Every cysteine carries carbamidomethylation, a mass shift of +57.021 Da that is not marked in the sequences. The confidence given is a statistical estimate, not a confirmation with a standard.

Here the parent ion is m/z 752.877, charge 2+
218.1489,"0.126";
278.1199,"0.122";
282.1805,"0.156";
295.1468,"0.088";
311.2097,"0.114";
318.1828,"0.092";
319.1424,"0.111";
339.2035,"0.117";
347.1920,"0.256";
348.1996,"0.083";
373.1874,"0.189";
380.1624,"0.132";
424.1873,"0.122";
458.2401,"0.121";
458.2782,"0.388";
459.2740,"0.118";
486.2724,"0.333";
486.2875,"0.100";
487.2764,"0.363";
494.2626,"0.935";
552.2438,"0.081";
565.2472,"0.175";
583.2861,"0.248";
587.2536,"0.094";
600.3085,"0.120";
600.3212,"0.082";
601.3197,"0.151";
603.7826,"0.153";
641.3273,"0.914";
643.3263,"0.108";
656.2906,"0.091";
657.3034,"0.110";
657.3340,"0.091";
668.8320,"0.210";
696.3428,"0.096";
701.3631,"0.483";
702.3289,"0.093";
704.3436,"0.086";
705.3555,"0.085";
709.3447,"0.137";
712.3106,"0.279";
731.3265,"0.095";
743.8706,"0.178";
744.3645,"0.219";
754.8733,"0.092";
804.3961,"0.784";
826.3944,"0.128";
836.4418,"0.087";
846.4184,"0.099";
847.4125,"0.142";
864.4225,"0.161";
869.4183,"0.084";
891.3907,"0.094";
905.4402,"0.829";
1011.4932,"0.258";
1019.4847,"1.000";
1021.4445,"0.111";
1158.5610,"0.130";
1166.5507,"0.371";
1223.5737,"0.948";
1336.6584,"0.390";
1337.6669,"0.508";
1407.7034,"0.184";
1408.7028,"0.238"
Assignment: PALGFNTYFFEAK
ID confidence: 99%
Other possibilities: nothing close
Modified residues: none
Matched intensity: 76%
Backbone bonds with an ion: 11 of 12
Measured neutral mass: 1503.739 Da
Residues whose order the peaks leave open: A12-K13
Peak identities: 218.1489 -> y2, 282.1805 -> b3, 295.1468 -> internal FF, 311.2097 -> a4, 318.1828 -> internal LGF, 319.1424 -> internal GFN, 339.2035 -> b4, 347.1920 -> y3, 424.1873 -> internal FFE, 458.2782 -> a5, 486.2724 -> b5, 494.2626 -> y4, 583.2861 -> b6-NH3, 587.2536 -> internal YFFE, 600.3085 -> b6, 603.7826 -> y10-NH3 2+, 641.3273 -> y5, 668.8320 -> y11 2+, 701.3631 -> b7, 704.3436 -> y12 2+, 743.8706 -> p-H2O 2+, 744.3645 -> p-NH3 2+, 804.3961 -> y6, 846.4184 -> b8-H2O, 864.4225 -> b8, 905.4402 -> y7, 1011.4932 -> b9, 1019.4847 -> y8, 1158.5610 -> b10, 1166.5507 -> y9, 1223.5737 -> y10, 1336.6584 -> y11, 1337.6669 -> y11 M+1, 1407.7034 -> y12, 1408.7028 -> y12 M+1

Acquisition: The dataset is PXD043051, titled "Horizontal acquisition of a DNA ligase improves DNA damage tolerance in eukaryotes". The sample originates from Adineta vaga. Experimental condition: material: whole animal soluble protein extract. enzyme=trypsin. Tandem mass spectra were obtained on timsTOF Pro.